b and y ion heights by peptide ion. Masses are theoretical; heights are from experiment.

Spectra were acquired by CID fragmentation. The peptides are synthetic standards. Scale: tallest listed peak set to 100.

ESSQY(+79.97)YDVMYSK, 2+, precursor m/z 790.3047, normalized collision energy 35
234.145	12	y2
397.208	48	y3
432.173	3	b4
528.249	100	y4
627.317	26	y5
638.751	47	y9 2+
675.202	9	b5
682.267	60	y10 2+
725.783	6	y11 2+
742.344	39	y6
838.266	3	b6
905.407	65	y7
953.292	6	b7
1052.361	12	b8
1148.437	45	y8
1183.401	9	b9
1276.496	3	y9
1346.465	9	b10
1363.528	4	y10
1433.497	2	b11

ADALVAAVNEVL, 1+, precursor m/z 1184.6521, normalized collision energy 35
541.298	3	b6
612.335	8	b7
644.361	1	y6
711.404	17	b8
715.398	3	y7
814.467	1	y8
825.446	4	b9
954.489	63	b10
1053.557	100	b11

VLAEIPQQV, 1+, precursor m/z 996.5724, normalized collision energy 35
413.239	1	b4
471.256	100	y4
526.324	4	b5
584.340	6	y5
713.383	2	y6
751.435	4	b7
784.420	3	y7
879.493	23	b8

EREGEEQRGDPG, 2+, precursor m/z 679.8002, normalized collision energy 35
507.734	1	b8 2+
593.758	100	b10 2+
601.258	1	b5
615.279	5	y11 2+
629.300	2	y6
730.300	3	b6

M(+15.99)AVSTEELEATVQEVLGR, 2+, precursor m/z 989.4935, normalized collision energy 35
318.148	9	b3
345.224	17	y3
405.180	2	b4
444.293	16	y4
506.228	2	b5
573.336	27	y5
635.271	6	b6
672.362	3	y12 2+
701.394	83	y6
736.883	2	y13 2+
764.313	12	b7
800.462	54	y7
830.923	1	y15 2+
877.397	23	b8
880.457	5	y16 2+
901.510	100	y8
915.976	2	y17 2+
972.547	100	y9
1006.440	23	b9
1077.477	44	b10
1101.590	95	y10
1178.525	23	b11
1214.674	46	y11
1277.593	12	b12
1343.717	40	y12
1405.651	12	b13
1472.759	24	y13
1534.694	16	b14
1573.807	16	y14
1633.763	31	b15
1660.839	52	y15
1746.847	40	b16
1759.907	4	y16
1803.868	4	b17

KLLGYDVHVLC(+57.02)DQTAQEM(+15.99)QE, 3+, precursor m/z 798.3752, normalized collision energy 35
276.119	9	y2
355.270	1	b3
423.154	12	y3
463.758	4	b8 2+
513.293	4	b9 2+
552.197	8	y4
569.835	10	b10 2+
575.355	2	b5
649.850	13	b11 2+
680.256	16	y5
690.382	10	b6
707.363	24	b12 2+
751.293	13	y6
771.393	30	b13 2+
789.451	9	b7
821.917	34	b14 2+
852.340	14	y7
857.435	83	b15 2+
921.464	100	b16 2+
926.509	2	b8
980.399	3	y8
985.986	86	b17 2+
1019.928	3	y17 2+
1025.578	2	b9
1059.503	91	b18 2+
1076.470	3	y18 2+
1095.426	4	y9
1123.533	25	b19 2+
1133.012	2	y19 2+
1138.662	1	b10
1255.457	2	y10
1368.541	1	y11

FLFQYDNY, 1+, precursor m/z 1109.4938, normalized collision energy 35
408.228	5	b3
411.151	1	y3
536.287	22	b4
574.214	14	y4
699.350	42	b5
702.273	20	y5
814.377	64	b6
849.341	39	y6
928.420	100	b7
962.425	2	y7

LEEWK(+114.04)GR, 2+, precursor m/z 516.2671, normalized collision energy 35
175.119	3	y1
232.140	25	y2
243.134	44	b2
330.682	2	y4 2+
372.177	16	b3
395.204	11	y5 2+
429.211	4	b6 2+
459.725	24	y6 2+
474.278	37	y3
558.256	8	b4
660.358	52	y4
789.400	100	y5
800.394	17	b5
857.415	3	b6
918.443	6	y6

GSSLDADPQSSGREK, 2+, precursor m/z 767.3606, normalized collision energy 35
444.730	5	y8 2+
460.204	3	b5
489.278	3	y4
502.244	2	y9 2+
531.241	2	b6
537.762	5	y10 2+
576.310	4	y5
595.276	3	y11 2+
646.268	19	b7
651.818	2	y12 2+
663.342	5	y6
695.334	4	y13 2+
871.379	5	b9
888.453	100	y8
958.411	1	b10
1003.480	6	y9
1074.517	7	y10
1189.544	4	y11
1387.608	2	b14

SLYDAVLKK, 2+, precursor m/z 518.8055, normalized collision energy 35
201.123	19	b2
275.208	5	y2
364.187	3	b3
388.292	8	y3
418.747	66	y7 2+
475.289	11	y8 2+
479.214	10	b4
487.360	12	y4
550.251	3	b5
558.397	33	y5
649.319	6	b6
673.424	41	y6
762.403	5	b7
836.488	100	y7
890.498	2	b8

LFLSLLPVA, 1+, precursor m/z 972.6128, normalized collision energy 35
286.176	1	y3
374.244	2	b3
399.260	8	y4
461.276	3	b4
512.344	1	y5
574.360	30	b5
599.376	2	y6
687.444	100	b6
712.460	2	y7
784.497	3	b7
859.529	2	y8
883.565	18	b8